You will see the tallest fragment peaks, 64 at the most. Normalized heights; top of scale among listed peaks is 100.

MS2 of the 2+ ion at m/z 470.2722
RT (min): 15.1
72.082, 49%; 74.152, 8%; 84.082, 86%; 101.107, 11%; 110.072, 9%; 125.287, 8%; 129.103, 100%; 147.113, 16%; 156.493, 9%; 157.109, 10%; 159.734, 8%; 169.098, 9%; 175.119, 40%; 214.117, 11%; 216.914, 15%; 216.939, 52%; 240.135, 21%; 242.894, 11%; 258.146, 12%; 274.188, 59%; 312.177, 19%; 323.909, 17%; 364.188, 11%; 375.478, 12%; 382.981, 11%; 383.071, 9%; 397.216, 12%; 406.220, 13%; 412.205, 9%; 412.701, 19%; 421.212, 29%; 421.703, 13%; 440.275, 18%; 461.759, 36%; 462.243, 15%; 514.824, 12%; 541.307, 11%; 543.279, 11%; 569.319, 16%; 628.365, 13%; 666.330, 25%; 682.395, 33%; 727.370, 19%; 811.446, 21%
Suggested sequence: KELEKHR
Estimated confidence: 0.99
Precursor mass error: +0.1 ppm | Explained intensity: 39% | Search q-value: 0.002 | Species: Mus musculus | Neutral mass: 938.530 Da | Order not fixed by the main ion series: none
Matched peaks:
72.082, 49% <?>; 74.152, 8% <?>; 84.082, 86% <immonium K-NH3>; 101.107, 11% <a(1)>; 110.072, 9% <immonium H>; 125.287, 8% <?>; 129.103, 100% <?>; 147.113, 16% <?>; 156.493, 9% <?>; 157.109, 10% <y(1)-H2O>; 159.734, 8% <?>; 169.098, 9% <?>; 175.119, 40% <y(1)>; 214.117, 11% <?>; 216.914, 15% <?>; 216.939, 52% <?>; 240.135, 21% <b(2)-H2O>; 242.894, 11% <?>; 258.146, 12% <b(2)>; 274.188, 59% <?>; 312.177, 19% <y(2)>; 323.909, 17% <?>; 364.188, 11% <?>; 375.478, 12% <?>; 382.981, 11% <?>; 383.071, 9% <?>; 397.216, 12% <y(6)-H2O²⁺>; 406.220, 13% <y(6)²⁺>; 412.205, 9% <?>; 412.701, 19% <?>; 421.212, 29% <?>; 421.703, 13% <?>; 440.275, 18% <y(3)>; 461.759, 36% <parent-NH3²⁺>; 462.243, 15% <?>; 514.824, 12% <?>; 541.307, 11% <?>; 543.279, 11% <?>; 569.319, 16% <y(4)>; 628.365, 13% <b(5)>; 666.330, 25% <?>; 682.395, 33% <y(5)>; 727.370, 19% <?>; 811.446, 21% <y(6)>

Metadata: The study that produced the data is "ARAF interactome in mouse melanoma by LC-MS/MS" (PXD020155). The sample was obtained from Mus musculus. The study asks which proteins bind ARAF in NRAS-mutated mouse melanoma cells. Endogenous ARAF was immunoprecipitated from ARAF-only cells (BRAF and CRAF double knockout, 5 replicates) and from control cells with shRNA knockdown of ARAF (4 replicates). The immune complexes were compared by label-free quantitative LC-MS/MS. The sample was digested using trypsin. Precursors were fragmented using HCD; instrument: Q Exactive HF-X.